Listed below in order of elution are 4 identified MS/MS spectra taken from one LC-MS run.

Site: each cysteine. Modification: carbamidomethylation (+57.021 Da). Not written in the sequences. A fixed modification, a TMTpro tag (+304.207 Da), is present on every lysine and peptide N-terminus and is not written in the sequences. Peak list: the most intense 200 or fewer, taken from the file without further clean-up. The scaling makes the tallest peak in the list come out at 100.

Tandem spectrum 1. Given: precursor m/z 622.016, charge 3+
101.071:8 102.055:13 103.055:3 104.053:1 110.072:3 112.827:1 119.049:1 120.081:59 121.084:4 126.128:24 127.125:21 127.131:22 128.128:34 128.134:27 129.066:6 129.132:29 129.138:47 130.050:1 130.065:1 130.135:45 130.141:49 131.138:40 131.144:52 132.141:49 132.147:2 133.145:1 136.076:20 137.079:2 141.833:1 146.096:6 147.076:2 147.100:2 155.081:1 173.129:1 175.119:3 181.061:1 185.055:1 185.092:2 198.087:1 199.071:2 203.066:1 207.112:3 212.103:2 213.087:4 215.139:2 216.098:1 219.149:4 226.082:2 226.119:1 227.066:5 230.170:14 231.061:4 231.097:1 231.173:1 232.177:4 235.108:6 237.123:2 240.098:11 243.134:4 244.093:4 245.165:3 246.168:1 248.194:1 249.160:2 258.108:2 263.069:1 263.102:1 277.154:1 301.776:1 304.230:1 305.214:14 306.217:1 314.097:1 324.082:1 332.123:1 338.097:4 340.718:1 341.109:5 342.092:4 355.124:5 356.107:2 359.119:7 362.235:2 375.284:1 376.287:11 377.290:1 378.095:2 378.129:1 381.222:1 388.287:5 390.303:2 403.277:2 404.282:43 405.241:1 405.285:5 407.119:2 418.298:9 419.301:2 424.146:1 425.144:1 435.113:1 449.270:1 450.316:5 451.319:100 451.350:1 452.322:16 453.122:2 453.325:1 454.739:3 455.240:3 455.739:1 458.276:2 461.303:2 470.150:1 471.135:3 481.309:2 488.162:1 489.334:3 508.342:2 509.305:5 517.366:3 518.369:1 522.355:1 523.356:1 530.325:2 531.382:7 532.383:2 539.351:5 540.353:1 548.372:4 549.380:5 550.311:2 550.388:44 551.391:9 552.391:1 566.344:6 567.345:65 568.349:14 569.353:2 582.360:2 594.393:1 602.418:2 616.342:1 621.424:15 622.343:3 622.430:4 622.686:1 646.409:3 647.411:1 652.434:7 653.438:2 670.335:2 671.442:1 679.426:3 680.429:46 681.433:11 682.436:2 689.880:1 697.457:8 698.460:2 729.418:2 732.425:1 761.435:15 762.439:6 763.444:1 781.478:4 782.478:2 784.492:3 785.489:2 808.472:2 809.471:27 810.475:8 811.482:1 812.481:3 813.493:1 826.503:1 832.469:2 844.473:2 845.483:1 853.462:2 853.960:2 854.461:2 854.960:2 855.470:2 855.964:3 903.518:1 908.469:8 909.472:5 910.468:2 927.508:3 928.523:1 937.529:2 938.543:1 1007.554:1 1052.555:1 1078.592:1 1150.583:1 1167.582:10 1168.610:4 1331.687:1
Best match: VYLEQDDFVK - 0.99
Explained peaks: 101.071 immonium Q, 102.055 immonium E, 120.081 immonium F, 121.084 immonium F isotope, 126.128 reporter ion, 127.125 reporter ion, 127.131 reporter ion, 128.128 reporter ion, 128.134 reporter ion, 129.132 reporter ion, 129.138 reporter ion, 130.135 reporter ion, 130.141 reporter ion, 131.138 reporter ion, 131.144 reporter ion, 132.141 reporter ion, 132.147 reporter ion, 133.145 reporter ion, 136.076 immonium Y, 137.079 immonium Y isotope, 203.066 int DD-CO, 215.139 int LE-CO, 216.098 int QD-CO, 231.061 int DD, 235.108 int DF-CO, 240.098 int EQ-H2O, 243.134 int LE, 244.093 int QD, 249.160 int YL-CO, 258.108 int EQ, 263.102 int DF, 277.154 int YL, 305.214 intact tag, 306.217 intact tag isotope, 340.718 y3-NH3 2+, 359.119 int QDD, 376.287 a1, 377.290 a1 isotope, 378.129 int DDF, 404.282 b1, 405.285 b1 isotope, 451.319 y1, 452.322 y1 isotope, 453.325 y1 2nd isotope, 488.162 int EQDD, 539.351 a2, 540.353 a2 isotope, 550.388 y2, 551.391 y2 isotope, 552.391 y2 2nd isotope, 567.345 b2, 568.349 b2 isotope, 569.353 b2 2nd isotope, 616.342 precursor-NH3 3+, 652.434 a3, 653.438 a3 isotope, 680.429 b3, 681.433 b3 isotope, 682.436 b3 2nd isotope, 697.457 y3, 698.460 y3 isotope, 781.478 a4, 782.478 a4 isotope, 809.471 b4, 810.475 b4 isotope, 811.482 b4 2nd isotope, 812.481 y4, 927.508 y5, 937.529 b5, 1052.555 b6, 1167.582 b7

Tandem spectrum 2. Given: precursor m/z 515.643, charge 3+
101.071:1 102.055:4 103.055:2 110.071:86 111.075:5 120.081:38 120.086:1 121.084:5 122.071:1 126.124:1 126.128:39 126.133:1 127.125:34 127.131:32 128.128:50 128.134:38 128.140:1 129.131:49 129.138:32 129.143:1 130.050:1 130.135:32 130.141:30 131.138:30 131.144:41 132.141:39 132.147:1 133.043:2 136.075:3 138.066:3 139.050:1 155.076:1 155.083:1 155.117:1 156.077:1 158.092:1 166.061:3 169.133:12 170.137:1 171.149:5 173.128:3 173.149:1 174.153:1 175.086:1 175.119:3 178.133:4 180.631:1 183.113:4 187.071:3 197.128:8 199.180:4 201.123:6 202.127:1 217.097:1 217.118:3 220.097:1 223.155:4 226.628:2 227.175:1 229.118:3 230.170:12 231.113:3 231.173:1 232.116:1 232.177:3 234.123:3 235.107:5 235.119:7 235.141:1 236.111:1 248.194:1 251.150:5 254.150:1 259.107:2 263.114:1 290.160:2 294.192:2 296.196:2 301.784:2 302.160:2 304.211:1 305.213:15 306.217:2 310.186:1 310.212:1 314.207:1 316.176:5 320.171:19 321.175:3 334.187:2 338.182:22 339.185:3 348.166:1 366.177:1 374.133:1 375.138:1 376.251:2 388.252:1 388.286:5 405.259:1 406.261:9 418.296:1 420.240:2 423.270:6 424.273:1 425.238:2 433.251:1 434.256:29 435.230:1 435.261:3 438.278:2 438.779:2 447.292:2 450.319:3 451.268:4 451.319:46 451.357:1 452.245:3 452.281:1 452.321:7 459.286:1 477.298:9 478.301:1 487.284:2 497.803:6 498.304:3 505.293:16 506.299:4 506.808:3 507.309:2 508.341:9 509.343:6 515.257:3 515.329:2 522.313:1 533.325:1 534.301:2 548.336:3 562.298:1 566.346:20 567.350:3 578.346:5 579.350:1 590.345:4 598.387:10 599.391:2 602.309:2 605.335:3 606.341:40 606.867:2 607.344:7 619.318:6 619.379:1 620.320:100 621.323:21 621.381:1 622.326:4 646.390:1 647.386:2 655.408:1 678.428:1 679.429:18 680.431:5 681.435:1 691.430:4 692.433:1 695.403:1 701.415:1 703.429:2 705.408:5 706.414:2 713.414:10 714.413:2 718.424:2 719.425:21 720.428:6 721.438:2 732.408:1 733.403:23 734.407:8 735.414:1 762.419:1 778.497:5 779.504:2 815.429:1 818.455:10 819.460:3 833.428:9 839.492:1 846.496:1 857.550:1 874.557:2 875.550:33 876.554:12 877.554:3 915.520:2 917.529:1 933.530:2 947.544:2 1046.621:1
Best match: TAELIDFK - 0.99
Explained peaks: 102.055 immonium E, 120.081 immonium F, 121.084 immonium F isotope, 126.124 reporter ion, 126.128 reporter ion, 126.133 reporter ion, 127.125 reporter ion, 127.131 reporter ion, 128.128 reporter ion, 128.134 reporter ion, 128.140 reporter ion, 129.131 reporter ion, 129.138 reporter ion, 129.143 reporter ion, 130.135 reporter ion, 130.141 reporter ion, 131.138 reporter ion, 131.144 reporter ion, 132.141 reporter ion, 132.147 reporter ion, 305.213 intact tag, 306.217 intact tag isotope, 406.261 b1, 451.319 y1, 459.286 b2-H2O, 477.298 b2, 478.301 b2 isotope, 578.346 a3, 579.350 a3 isotope, 598.387 y2, 599.391 y2 isotope, 606.341 b3, 607.344 b3 isotope, 691.430 a4, 692.433 a4 isotope, 695.403 y3-H2O, 701.415 b4-H2O, 713.414 y3, 714.413 y3 isotope, 719.425 b4, 720.428 b4 isotope, 721.438 b4 2nd isotope
Probable co-eluting peptide: EADLISLHPVLDK, charge 4, m/z 515.31; its peaks: 505.293 b2, 566.346 y2, 620.320 b3, 679.429 y3, 733.403 b4, 778.497 y4, 875.550 y5

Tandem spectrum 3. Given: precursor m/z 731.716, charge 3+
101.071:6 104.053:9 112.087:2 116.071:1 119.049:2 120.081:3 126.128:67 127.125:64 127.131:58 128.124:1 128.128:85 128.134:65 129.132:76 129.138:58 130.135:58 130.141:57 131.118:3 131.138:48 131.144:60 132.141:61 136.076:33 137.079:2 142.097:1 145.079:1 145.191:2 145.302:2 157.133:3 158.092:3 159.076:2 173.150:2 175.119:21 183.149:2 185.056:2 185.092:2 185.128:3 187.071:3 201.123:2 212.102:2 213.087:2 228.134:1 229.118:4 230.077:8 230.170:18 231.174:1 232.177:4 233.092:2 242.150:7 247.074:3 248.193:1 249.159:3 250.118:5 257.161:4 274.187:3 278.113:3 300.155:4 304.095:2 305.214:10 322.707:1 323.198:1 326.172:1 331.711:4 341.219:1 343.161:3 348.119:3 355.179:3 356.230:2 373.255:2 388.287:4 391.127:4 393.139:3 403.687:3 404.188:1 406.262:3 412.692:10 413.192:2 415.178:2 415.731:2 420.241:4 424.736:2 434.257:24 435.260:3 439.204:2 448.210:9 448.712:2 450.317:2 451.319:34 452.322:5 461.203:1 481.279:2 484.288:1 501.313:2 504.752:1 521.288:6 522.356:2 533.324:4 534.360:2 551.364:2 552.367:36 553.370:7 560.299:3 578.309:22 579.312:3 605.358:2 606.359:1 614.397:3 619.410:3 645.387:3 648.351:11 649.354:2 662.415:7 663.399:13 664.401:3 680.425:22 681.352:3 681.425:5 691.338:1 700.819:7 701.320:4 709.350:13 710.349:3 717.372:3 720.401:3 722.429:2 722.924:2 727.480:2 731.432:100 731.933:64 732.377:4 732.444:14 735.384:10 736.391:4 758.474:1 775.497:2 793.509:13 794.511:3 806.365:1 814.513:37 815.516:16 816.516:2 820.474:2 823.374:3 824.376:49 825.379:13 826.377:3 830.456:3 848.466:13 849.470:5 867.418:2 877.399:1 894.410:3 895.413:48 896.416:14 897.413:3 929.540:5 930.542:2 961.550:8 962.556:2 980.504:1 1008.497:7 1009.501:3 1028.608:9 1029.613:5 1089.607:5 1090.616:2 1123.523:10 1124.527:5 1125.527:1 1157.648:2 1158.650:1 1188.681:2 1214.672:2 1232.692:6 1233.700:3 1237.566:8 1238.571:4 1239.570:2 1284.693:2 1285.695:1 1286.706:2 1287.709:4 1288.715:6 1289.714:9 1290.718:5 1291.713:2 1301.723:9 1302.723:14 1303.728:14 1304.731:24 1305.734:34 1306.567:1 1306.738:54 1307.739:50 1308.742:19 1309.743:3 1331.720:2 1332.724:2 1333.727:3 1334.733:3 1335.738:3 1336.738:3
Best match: ESGMDALDNYLQTK - 0.99
Explained peaks: 101.071 immonium Q, 104.053 immonium M, 126.128 reporter ion, 127.125 reporter ion, 127.131 reporter ion, 128.124 reporter ion, 128.128 reporter ion, 128.134 reporter ion, 129.132 reporter ion, 129.138 reporter ion, 130.135 reporter ion, 130.141 reporter ion, 131.138 reporter ion, 131.144 reporter ion, 132.141 reporter ion, 136.076 immonium Y, 137.079 immonium Y isotope, 157.133 int AL-CO, 159.076 int DA-CO, 185.128 int AL, 187.071 int DA, 201.123 int LD-CO, 229.118 int LD, 230.077 int DN, 242.150 int LQ, 247.074 int MD, 250.118 int NY-CO, 278.113 int NY, 300.155 int DAL, 304.095 int GMD, 305.214 intact tag, 331.711 y3-H2O 2+, 343.161 int LDN, 391.127 int SGMD, 393.139 int DNY, 406.262 a1, 415.178 int DALD, 434.257 b1, 435.260 b1 isotope, 451.319 y1, 452.322 y1 isotope, 521.288 b2, 534.360 y2-H2O, 552.367 y2, 553.370 y2 isotope, 560.299 b3-H2O, 578.309 b3, 579.312 b3 isotope, 662.415 y3-H2O, 663.399 y3-NH3, 664.401 y3-NH3 isotope, 680.425 y3, 681.352 a4, 681.425 y3 isotope, 691.338 b4-H2O, 709.350 b4, 710.349 b4 isotope, 775.497 y4-H2O, 793.509 y4, 794.511 y4 isotope, 806.365 b5-H2O, 824.376 b5, 825.379 b5 isotope, 826.377 b5 2nd isotope, 867.418 a6, 877.399 b6-H2O, 895.413 b6, 896.416 b6 isotope, 897.413 b6 2nd isotope, 980.504 a7, 1008.497 b7, 1009.501 b7 isotope, 1123.523 b8, 1124.527 b8 isotope, 1125.527 b8 2nd isotope, 1237.566 b9, 1238.571 b9 isotope, 1239.570 b9 2nd isotope
Probable co-eluting peptide: EVDSILQVVR, charge 2, m/z 731.43; its peaks: 175.119 y1, 274.187 y2, 373.255 y3, 501.313 y4, 533.324 b2, 614.397 y5, 648.351 b3, 727.480 y6, 735.384 b4, 814.513 y7, 848.466 b5, 929.540 y8, 961.550 b6, 1028.608 y9, 1089.607 b7, 1188.681 b8

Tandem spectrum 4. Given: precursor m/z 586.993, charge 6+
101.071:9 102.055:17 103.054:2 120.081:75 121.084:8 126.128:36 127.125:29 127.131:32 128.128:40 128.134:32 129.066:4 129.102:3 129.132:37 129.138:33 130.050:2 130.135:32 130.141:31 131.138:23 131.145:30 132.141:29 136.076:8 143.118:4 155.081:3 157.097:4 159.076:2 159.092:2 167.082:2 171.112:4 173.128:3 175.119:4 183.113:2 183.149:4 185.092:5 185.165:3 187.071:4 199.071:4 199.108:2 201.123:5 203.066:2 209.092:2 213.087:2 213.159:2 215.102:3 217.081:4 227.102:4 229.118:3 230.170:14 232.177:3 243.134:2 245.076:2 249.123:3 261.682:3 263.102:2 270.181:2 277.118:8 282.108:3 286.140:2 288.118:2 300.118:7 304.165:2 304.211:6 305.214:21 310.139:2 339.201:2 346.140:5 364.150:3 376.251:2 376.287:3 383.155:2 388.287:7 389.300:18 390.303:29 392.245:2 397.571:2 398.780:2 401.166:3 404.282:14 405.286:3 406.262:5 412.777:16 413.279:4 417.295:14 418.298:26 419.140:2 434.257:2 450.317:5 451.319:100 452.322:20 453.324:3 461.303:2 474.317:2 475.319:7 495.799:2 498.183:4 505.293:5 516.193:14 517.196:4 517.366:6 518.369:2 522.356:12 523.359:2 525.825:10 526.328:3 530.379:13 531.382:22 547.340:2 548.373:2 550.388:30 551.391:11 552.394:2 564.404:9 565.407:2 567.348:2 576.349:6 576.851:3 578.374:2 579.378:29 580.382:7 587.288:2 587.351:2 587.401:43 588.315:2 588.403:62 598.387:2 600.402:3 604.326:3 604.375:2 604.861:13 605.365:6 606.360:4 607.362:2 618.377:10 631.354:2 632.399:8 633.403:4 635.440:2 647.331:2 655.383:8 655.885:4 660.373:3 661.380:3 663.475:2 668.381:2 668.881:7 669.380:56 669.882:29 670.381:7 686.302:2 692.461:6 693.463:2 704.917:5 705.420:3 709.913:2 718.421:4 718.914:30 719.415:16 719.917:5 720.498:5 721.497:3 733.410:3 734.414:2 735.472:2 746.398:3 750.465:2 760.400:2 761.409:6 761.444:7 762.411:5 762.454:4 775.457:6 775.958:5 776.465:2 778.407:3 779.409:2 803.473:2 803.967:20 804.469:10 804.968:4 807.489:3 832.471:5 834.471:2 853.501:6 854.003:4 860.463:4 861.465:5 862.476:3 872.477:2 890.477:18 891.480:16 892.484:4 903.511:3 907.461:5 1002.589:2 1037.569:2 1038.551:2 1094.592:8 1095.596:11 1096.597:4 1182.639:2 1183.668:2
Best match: SKPETGEVIGVFESLQPSDTDLGAK - 0.99
Explained peaks: 101.071 immonium Q, 102.055 immonium E, 120.081 immonium F, 121.084 immonium F isotope, 126.128 reporter ion, 127.125 reporter ion, 127.131 reporter ion, 128.128 reporter ion, 128.134 reporter ion, 129.066 int GA, 129.102 int GV-CO, 129.132 reporter ion, 129.138 reporter ion, 130.135 reporter ion, 130.141 reporter ion, 131.138 reporter ion, 131.145 reporter ion, 132.141 reporter ion, 143.118 int IG-CO, 157.097 int GV, 159.076 int TG, 167.082 int PS-H2O, 171.112 int IG, 173.128 int SL-CO, 183.113 int SL-H2O, 185.092 int PS, 185.165 int VI-CO, 187.071 int GE, 199.071 int ES-H2O, 199.108 int PE-CO, 201.123 int SL, 203.066 int SD, 209.092 int PE-H2O, 213.159 int VI, 217.081 int ES, 227.102 int PE, 229.118 int EV, 249.123 int FE-CO, 261.682 y2 2+, 270.181 int VIG, 277.118 int FE, 282.108 int PSD-H2O, 286.140 int GEV, 288.118 int ETG, 300.118 int PSD, 304.165 int GVF, 305.214 intact tag, 339.201 int LQP, 346.140 int FES-H2O, 364.150 int FES, 392.245 b1, 401.166 int PSDT, 412.777 b2 2+, 413.279 b2 2+ isotope, 419.140 int SDTD, 451.319 y1, 452.322 y1 isotope, 453.324 y1 2nd isotope, 461.303 b3 2+, 516.193 int PSDTD, 517.196 int PSDTD isotope, 522.356 y2, 523.359 y2 isotope, 525.825 b4 2+, 526.328 b4 2+ isotope, 567.348 b5-H2O 2+, 576.349 b5 2+, 576.851 b5 2+ isotope, 579.378 y3, 580.382 y3 isotope, 604.326 y9 2+, 604.861 b6 2+, 605.365 b6 2+ isotope, 660.373 b7-H2O 2+, 669.380 b7 2+, 669.882 b7 2+ isotope, 670.381 b7 2+ 2nd isotope, 692.461 y4, 693.463 y4 isotope, 709.913 b8-H2O 2+, 718.914 b8 2+, 719.415 b8 2+ isotope, 719.917 b8 2+ 2nd isotope, 775.457 b9 2+, 775.958 b9 2+ isotope, 776.465 b9 2+ 2nd isotope, 803.967 b10 2+, 804.469 b10 2+ isotope, 804.968 b10 2+ 2nd isotope, 807.489 y5, 853.501 b11 2+, 854.003 b11 2+ isotope

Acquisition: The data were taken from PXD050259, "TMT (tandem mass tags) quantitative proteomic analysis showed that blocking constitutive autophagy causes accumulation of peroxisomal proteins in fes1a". The sample comes from Arabidopsis thaliana. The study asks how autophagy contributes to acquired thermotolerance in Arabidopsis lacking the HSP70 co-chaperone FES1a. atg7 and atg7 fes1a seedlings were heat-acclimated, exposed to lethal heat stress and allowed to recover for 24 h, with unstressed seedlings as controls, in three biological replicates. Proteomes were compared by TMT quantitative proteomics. Protein digestion was performed with trypsin. MS instrument: Q Exactive HF | fragmentation: HCD.